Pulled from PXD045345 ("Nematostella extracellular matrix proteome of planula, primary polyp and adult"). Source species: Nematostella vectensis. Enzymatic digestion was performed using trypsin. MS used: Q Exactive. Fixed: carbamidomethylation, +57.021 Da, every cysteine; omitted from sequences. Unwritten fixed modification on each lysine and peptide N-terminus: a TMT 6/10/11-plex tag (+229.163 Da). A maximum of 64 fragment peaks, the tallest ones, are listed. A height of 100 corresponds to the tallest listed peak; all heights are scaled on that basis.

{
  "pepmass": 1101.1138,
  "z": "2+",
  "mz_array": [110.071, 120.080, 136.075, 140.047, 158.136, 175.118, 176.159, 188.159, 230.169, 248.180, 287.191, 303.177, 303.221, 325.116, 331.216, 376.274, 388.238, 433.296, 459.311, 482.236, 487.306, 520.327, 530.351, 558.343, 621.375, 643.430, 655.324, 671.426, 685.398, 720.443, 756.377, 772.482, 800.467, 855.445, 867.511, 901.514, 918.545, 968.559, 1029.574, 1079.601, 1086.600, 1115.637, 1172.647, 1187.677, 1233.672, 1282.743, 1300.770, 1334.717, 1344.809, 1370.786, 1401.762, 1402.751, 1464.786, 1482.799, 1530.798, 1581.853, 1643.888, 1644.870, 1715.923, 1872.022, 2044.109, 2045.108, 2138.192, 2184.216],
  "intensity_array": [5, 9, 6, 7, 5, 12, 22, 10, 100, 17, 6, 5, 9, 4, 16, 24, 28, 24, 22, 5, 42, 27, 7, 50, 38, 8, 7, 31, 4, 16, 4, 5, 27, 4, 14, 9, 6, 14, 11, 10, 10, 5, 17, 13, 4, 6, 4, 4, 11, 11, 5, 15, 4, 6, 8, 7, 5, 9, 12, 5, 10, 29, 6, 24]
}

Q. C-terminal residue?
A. Lysine, K.

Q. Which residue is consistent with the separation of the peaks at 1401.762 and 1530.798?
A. Taking the difference yields 129.036, in agreement with glutamate (E), residue mass 129.043.

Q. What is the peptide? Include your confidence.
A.
  TGVAIETQGFTFVTSGK 99%

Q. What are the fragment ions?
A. F immonium at 120.080, tag ion at 230.169, a1+ at 303.221, b1+ at 331.216, y1+ at 376.274, b2+ at 388.238, y2+ at 433.296, a3+ at 459.311, b3+ at 487.306, y3+ at 520.327, a4+ at 530.351, b4+ at 558.343, y4+ at 621.375, a5+ at 643.430, b5+ at 671.426, y5+ at 720.443, b6+ at 800.467, y6+ at 867.511, b7+ at 901.514, y7+ at 968.559, b8+ at 1029.574, b9+ at 1086.600, y9+ at 1172.647, b10+ at 1233.672, b11+ at 1334.717, y11+ at 1401.762, y12+ at 1530.798, y13+ at 1643.888

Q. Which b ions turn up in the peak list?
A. b1, b2, b3, b4, b5, b6, b7, b8, b9, b10 and b11.